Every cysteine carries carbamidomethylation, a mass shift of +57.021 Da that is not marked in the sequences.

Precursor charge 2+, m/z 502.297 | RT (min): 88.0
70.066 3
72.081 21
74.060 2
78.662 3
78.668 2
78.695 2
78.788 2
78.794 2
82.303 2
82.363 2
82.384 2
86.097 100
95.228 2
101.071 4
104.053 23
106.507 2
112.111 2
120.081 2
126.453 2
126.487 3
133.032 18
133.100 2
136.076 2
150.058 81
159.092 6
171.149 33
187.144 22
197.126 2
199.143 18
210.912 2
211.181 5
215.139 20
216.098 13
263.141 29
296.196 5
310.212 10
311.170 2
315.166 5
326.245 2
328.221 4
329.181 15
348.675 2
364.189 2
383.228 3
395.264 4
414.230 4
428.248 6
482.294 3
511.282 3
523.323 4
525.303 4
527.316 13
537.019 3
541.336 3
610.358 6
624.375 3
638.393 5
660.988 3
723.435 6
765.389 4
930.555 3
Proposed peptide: VVSQLLTLM
Probability correct: 99%
Competing matches: none in contention
PTMs: none
Formula: C45H82N10O13S
Calculated mass: 1002.5784 Da
Intensity explained: 77%
Cleavages seen: 6 of 8
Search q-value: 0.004
Taxon: Sordaria macrospora
Order taken from the database: S3-Q4
Ion assignments: 86.097 is imm. L/I | 150.058 is y1 | 171.149 is a2 | 263.141 is y2 | 104.053 is imm. M | 187.144 is int. LT-CO | 72.081 is imm. V | 215.139 is int. LT | 199.143 is b2 | 329.181 is int. SQL | 527.316 is b5 | 216.098 is int. SQ | 310.212 is int. LLT-H2O | 428.248 is int. VSQL | 723.435 is b7-H2O | 315.166 is int. VSQ | 101.071 is imm. Q | 414.230 is b4 | 328.221 is int. LLT | 74.060 is imm. T | 197.126 is int. LT-H2O | 364.189 is y3 | 311.170 is int. SQL-H2O

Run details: The sample under study is from Sordaria macrospora. Experimental condition: strain: R19027 (wild type); genotype: wild type; genome: PRJNA391581; material: mycelium; time: 7 days; medium: BMM liquid medium; method: trypsin digestion, pH 8. Proteins were subjected to digestion with trypsin.